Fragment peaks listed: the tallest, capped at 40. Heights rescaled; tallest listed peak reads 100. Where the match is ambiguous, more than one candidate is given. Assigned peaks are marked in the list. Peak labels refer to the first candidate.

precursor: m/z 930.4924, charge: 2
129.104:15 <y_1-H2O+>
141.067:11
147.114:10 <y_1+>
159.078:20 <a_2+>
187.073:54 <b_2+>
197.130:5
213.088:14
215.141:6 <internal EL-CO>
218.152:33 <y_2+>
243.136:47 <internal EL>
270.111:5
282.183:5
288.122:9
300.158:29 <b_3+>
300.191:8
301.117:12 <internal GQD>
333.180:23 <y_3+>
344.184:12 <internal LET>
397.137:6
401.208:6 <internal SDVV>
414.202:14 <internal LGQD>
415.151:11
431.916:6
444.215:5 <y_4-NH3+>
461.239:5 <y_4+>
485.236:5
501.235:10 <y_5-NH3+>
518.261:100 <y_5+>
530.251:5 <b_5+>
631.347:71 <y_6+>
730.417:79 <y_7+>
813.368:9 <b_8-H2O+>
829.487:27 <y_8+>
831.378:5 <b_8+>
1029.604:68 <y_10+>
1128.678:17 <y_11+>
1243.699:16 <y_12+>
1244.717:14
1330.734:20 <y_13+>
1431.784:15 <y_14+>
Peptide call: GELETSDVVTVVLGQDAK, 0.99
Modified residues: none | Precursor error: +9.6 ppm | Matched intensity: 88% | Bond coverage: 15 of 17 | From protein: Nectin-4 (NECTIN4, Q96NY8) | Position in protein: 32-49 | Taxon: Homo sapiens | Observed mass: 1858.970 Da | Order taken from the database: G1-E2, V9-T10

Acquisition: Source species: Homo sapiens. Fragmentation: HCD.